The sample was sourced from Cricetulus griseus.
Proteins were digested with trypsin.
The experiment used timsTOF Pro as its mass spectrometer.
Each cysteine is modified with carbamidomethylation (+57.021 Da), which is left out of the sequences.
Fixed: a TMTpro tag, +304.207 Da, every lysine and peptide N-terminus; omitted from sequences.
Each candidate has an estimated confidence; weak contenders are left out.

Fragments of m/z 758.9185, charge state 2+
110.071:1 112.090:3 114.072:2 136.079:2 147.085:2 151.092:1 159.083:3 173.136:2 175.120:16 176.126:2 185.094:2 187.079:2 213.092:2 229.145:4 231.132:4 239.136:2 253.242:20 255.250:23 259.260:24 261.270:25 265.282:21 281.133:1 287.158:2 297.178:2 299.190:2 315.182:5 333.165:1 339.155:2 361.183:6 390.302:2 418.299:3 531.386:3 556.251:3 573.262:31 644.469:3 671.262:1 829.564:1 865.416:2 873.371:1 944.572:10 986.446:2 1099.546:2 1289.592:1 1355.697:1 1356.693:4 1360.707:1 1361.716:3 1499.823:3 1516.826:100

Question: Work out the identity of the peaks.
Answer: 175.120 y1 +R, 361.183 y3 +AD, 573.262 y5 +PD, 873.371 y8 +AND, 986.446 y9 +L, 1099.546 y10 +I, 418.299 b1 +I, 531.386 b2 +I, 644.469 b3 +L, 944.572 b6 +AND, 671.262 y6-NH3, 390.302 a1, 1516.826 prec

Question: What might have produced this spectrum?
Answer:
#1 IILANDPDADR [near certain, 99%]

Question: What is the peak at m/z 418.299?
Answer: m/z: 418.299 | Ion: b1 | Description: the first residue (I), charge 1+

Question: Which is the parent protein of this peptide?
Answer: Phosphoglucomutase-2 (Pgm2, G3IFE7), residues 325 to 335.

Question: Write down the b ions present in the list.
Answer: b1, b2, b3 and b6.